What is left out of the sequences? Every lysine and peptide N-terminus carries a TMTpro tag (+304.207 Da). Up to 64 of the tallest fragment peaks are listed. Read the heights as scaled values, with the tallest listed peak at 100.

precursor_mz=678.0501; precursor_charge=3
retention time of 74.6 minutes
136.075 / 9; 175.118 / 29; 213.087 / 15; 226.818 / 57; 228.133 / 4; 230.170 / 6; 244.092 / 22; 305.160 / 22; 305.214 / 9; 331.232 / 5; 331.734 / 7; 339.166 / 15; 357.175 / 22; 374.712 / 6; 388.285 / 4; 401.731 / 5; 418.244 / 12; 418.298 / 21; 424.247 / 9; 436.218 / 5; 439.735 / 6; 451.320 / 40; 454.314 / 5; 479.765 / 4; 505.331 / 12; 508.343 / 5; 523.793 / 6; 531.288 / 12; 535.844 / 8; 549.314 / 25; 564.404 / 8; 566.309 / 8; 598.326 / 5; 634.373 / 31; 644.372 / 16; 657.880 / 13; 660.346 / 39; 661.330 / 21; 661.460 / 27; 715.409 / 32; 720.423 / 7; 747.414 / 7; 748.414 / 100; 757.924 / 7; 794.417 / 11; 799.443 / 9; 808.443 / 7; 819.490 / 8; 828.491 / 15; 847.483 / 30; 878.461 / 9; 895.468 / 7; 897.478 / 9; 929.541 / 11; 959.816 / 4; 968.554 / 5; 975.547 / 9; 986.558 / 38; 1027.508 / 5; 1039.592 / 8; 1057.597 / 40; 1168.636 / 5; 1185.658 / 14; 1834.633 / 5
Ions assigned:
- y1+, 175.118
- y4+, 531.288
- y5+, 644.372
- y6+, 715.409
- y7+, 828.491
- y8+, 929.541
- y9+, 986.558
- y10+, 1057.597
- y11+, 1185.658
- b1+, 418.298
- b2+, 505.331
- b3+, 634.373
- b4+, 748.414
- b5+, 847.483
- b6+, 975.547
- y9-H2O+, 968.554
- y10-H2O+, 1039.592
- y11-NH3+, 1168.636
- a4+, 720.423
- a5+, 819.490
- internal VQ, 228.133
- internal EN, 244.092
- internal NLE-H2O, 339.166
- internal NLE, 357.175
- tag ion, 305.214
Likeliest peptide: ISENVQAGTLALNLER, almost certain, 99%
Chemical formula: C81[13C]7H151N23[15N]2O29 | Calculated monoisotopic mass: 2031.1285 Da | Precursor mass error: -0.0 ppm | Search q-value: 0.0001 | Protein: FecR protein domain-containing protein (Bd3392, Q6MHZ2) | Residues: 101-116 | Order not shown by the fragments: N13-E15

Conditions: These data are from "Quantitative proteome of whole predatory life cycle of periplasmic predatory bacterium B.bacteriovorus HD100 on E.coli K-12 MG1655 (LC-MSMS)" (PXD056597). Sample from Bdellovibrio bacteriovorus HD100. The sample: strain: HD100 and K-12 MG1655; material: cell pellet; genotype: wild type; medium: Ca/HEPES buffer. Protein cleavage by trypsin. MS/MS acquired on Orbitrap Fusion Lumos.